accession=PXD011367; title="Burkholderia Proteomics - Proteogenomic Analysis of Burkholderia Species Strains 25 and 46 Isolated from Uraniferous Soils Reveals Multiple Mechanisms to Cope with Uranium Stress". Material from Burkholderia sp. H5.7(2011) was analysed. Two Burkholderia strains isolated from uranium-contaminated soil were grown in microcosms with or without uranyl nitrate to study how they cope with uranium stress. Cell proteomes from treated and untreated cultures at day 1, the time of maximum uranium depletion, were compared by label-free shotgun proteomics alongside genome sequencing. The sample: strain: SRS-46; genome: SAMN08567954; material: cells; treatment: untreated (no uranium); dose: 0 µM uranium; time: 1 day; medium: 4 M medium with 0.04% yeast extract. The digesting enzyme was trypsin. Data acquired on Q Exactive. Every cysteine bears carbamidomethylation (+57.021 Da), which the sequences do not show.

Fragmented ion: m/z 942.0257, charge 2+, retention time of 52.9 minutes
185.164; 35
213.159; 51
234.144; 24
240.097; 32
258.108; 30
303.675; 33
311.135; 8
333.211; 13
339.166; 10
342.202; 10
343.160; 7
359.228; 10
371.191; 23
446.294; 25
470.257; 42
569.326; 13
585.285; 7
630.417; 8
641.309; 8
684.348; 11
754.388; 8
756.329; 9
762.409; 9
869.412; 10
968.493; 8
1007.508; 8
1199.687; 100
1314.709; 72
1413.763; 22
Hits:
1. VLEQVDPEETLAIIVSK | 99%
Precursor error: +3.7 ppm | Cleavages seen: 9 of 16 | Neutral mass: 1882.037 Da | Residues the ladder does not order: V1-L2, P7-L11, A12-I13, S16-K17
Matched peaks:
- y(2), 234.144
- y(3), 333.211
- y(4), 446.294
- y(6), 630.417
- y(11), 1199.687
- y(12), 1314.709
- y(13), 1413.763
- b(2), 213.159
- b(3), 342.202
- b(4), 470.257
- b(5), 569.326
- b(6), 684.348
- y(14)-H2O++, 762.409
- a(2), 185.164
- int EQ-H2O, 240.097
- int EQ, 258.108
- int QVD, 343.160
- int LEQ, 371.191
- int PEETLA, 641.309